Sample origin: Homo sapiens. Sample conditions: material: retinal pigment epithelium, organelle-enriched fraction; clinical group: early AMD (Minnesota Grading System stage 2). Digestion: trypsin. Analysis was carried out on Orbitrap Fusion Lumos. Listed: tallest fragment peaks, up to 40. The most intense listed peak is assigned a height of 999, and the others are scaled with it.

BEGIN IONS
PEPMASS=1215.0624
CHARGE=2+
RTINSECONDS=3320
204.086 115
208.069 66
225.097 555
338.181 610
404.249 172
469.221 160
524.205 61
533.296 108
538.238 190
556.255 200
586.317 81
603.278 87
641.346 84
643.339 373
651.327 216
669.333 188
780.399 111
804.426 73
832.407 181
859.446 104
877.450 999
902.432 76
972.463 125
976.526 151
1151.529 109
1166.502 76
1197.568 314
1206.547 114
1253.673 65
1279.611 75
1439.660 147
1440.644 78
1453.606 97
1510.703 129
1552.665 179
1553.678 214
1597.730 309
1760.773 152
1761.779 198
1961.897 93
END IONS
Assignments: y8 (877.450), b3 (338.181), b2 (225.097), y6 (643.339), y15 (1597.730), b6-H2O (651.327), b14 iso1 (1553.678), b5 (556.255), y16 iso1 (1761.779), b5-H2O (538.238), b6 (669.333), b7 (832.407), b14 (1552.665), b4 (469.221), y16 (1760.773), y9 (976.526), y13 (1439.660), y14 (1510.703), b9-H2O (972.463), precursor-NH3(2+) (1206.547), y7 (780.399), y8-H2O (859.446), b13 (1453.606), a6 (641.346), y5 (586.317), y12 (1279.611)
Candidate: SHLMSLYSAC(cam)SSEVPHGPVDQK (0.99)
PTMs: carbamidomethylation on C10
Mass error: -2.0 ppm
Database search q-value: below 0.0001
Protein match: BAG family molecular chaperone regulator 2 (BAG2, O95816)
Precursor neutral mass: 2428.110 Da
Residues whose order the peaks leave open: S1-H2, S11-E13, P18-K22